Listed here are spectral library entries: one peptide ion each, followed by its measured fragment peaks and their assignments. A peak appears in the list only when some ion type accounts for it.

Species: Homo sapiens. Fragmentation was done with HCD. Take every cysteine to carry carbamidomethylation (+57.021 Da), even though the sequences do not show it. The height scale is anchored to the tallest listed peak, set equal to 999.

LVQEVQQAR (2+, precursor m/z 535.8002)
175.118 74 y1
185.164 573 a2
213.159 174 b2
228.133 90 internal VQ
230.113 21 internal QE-CO
240.097 43 internal QE-H2O
246.155 115 y2
251.639 22 y4^2
257.124 14 internal QQ
258.108 89 internal QE
292.661 18 y5-NH3^2
301.173 44 y5^2
341.217 82 b3
357.177 75 y6-NH3^2
374.213 195 y3
420.718 684 y7-H2O^2
429.724 57 y7^2
470.259 63 b4
479.256 29 y8^2
485.243 87 y4-NH3
502.271 384 y4
569.332 16 b5
584.309 14 y5-NH3
601.339 396 y5
712.370 27 y6-H2O
713.360 18 y6-NH3
730.381 589 y6
840.429 66 y7-H2O
841.414 206 y7-NH3
858.439 999 y7
957.510 62 y8
Certainty: 99%

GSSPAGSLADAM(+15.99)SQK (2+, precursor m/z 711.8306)
101.072 53 imm. Q
129.103 273 y1-H2O
141.103 219 internal PA-CO
147.113 136 y1
157.097 57 internal SP-CO
169.098 378 internal PA
185.093 60 internal SP
187.072 60 internal AD
214.083 200 b3-H2O
226.119 217 internal PAG
238.119 165 internal SPA-H2O
256.130 69 internal SPA
313.151 209 internal SPAG
329.147 70 b4
362.203 140 y3
382.172 153 b5-H2O
400.185 120 b5
509.240 196 y4
564.289 282 y12-CH4SO^2
580.277 265 y5
587.282 180 y12-H2O^2
596.288 999 y12^2
630.799 195 y13-H2O^2
639.317 123 b8-H2O
639.808 183 y13^2
695.313 440 y6
702.342 187 y7-CH4SO
766.342 595 y7
902.459 62 y9-CH4SO
959.479 310 y10-CH4SO
966.461 251 y9
1023.480 747 y10
1030.518 145 y11-CH4SO
1094.519 275 y11
1127.568 55 y12-CH4SO
1191.568 171 y12
Certainty: 99%

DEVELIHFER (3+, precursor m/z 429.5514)
175.119 238 y1
201.123 308 internal EV-CO
215.139 209 internal EL-CO
217.082 727 a2
229.118 428 internal EV
243.132 118 internal EL
245.076 396 b2
251.150 74 internal IH
257.140 109 internal HF-CO
285.135 369 internal HF
294.648 586 y4^2
304.162 83 y2
342.202 168 internal VEL
351.190 224 y5^2
398.218 177 internal IHF
407.732 187 y6^2
451.230 506 y3
463.249 425 y7-H2O^2
472.253 234 y7^2
521.788 222 y8^2
588.288 999 y4
701.373 483 y5
814.455 403 y6
943.502 162 y7
Certainty: 99%

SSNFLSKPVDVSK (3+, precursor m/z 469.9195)
120.081 236 imm. F
129.102 705 y1-H2O
130.086 95 y1-NH3
147.076 287 a2
147.112 131 y1
157.060 46 b2-H2O
169.133 77 internal PV-CO
175.071 197 b2
197.128 53 internal PV
202.081 105 internal SN
216.133 326 y2-H2O
233.164 119 internal FL-CO
234.122 310 internal NF-CO
234.144 251 y2
261.158 33 internal FL
262.118 129 internal NF
271.102 49 b3-H2O
289.113 46 b3
312.154 257 internal PVD
315.201 29 y3-H2O
322.683 99 y6^2
331.138 40 internal SNF-H2O
333.212 309 y3
349.149 70 internal SNF
375.201 114 internal NFL
386.731 40 y7^2
411.222 163 internal PVDV
430.246 61 y8^2
436.181 34 b4
440.250 35 internal KPVD
448.239 177 y4
462.233 31 internal SNFL
486.788 80 y9^2
498.254 78 internal PVDVS
547.305 69 y5
560.323 99 y10^2
608.833 28 y11-NH3^2
609.330 32 y11-NH3^2 13C
617.344 60 y11^2
626.347 118 y6-H2O
644.359 999 y6
652.349 28 y12-NH3^2
660.861 45 y12^2
772.454 81 y7
859.484 282 y8
972.568 118 y9
Certainty: 99%